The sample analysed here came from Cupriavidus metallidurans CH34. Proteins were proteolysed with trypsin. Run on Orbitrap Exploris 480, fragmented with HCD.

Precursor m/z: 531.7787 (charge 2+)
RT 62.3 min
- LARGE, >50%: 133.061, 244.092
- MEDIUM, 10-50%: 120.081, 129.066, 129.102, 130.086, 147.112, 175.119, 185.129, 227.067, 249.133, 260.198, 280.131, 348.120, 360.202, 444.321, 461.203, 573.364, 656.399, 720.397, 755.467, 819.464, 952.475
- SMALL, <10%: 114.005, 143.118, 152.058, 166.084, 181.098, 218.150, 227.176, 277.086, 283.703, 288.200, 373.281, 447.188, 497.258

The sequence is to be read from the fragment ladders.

Taking the precursor at m/z 531.7787 with its charge of 2+, we get a neutral mass of 1061.543 Da.

y fragments, read from the C-terminus, starting with one water and one proton (19.018):
y1 147.112: +128.094 = K
y2 260.198: +113.086 = L/I
y3 373.281: +113.083 = L/I
y4 444.321: +71.040 = A
y5 573.364: +129.043 = E
y6 720.397: +147.033 = M(+15.99)
y7 819.464: +99.067 = V
What remains between the final y ion and the whole peptide (MH+)? 243.09 = possibly D + Q, or E + N, or G + W

So far the sequence reads [243.09 Da]VM[Oxidation]EALLK, with masses in place of the unread parts. Mass does not tell L from I, so L stands for either.

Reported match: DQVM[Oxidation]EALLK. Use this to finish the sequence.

The gap of 243.09 is DQ, calculated 243.086.
The peptide's calculated mass is 1061.543 Da.

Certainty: almost certain, 99%
Annotation: 147.112 y1, 260.198 y2, 373.281 y3, 444.321 y4, 573.364 y5, 720.397 y6, 819.464 y7, 244.092 b2, 129.102 y1-H2O, 130.086 y1-NH3, 656.399 y6-CH4SO, 755.467 y7-CH4SO, 227.067 b2-NH3, 348.120 internal-M[Oxidation]EA, 447.188 internal-VM[Oxidation]EA